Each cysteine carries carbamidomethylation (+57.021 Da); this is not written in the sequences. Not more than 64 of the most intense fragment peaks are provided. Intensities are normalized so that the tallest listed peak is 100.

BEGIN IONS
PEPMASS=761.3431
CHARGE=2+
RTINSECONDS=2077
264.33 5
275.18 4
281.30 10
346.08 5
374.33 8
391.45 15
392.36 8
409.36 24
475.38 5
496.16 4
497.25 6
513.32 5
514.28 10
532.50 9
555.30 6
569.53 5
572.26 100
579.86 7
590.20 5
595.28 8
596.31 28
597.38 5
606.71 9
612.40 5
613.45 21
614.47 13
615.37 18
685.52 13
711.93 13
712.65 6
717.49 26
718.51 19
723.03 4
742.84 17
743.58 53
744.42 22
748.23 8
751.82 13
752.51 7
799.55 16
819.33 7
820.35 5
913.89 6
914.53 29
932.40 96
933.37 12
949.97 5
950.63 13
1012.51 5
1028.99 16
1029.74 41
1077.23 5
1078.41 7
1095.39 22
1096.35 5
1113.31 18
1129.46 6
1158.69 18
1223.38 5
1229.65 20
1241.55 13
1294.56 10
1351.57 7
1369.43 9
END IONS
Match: EYAEDDNIYQQK[Label:13C(6)]
How sure: 0.99
Explained intensity: 49%
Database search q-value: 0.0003
Organism: Mus musculus
Explained peaks: 572.26 y4, 932.40 b8-H2O, 1029.74 y8, 914.53 y7, 409.36 y3, 1229.65 y10, 615.37 y10^2, 1158.69 y9, 799.55 y6, 685.52 y5, 1241.55 b10, 933.37 b8-H2O 13C, 281.30 y2, 579.86 y9^2, 1351.57 b11-H2O, 752.51 parent-H2O^2, 819.33 b7-H2O, 555.30 y4-NH3, 264.33 y2-NH3, 475.38 b4-H2O, 1012.51 y8-NH3, 590.20 b5-H2O, 275.18 b2-H2O

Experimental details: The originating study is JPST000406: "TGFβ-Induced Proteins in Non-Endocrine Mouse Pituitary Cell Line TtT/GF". Sample: Mus musculus. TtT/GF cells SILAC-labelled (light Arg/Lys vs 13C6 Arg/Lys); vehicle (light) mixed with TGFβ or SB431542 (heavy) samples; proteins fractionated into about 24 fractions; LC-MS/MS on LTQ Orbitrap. The sample: strain: TtT/GF; material: cultured cells; silac mix: vehicle (light) and SB431542 TGFβ receptor I inhibitor (heavy); fraction: fraction 1. Peptides were generated by digestion with trypsin. The instrument in this experiment was LTQ Orbitrap. MS2 resolution: low (0.5 m/z tolerance).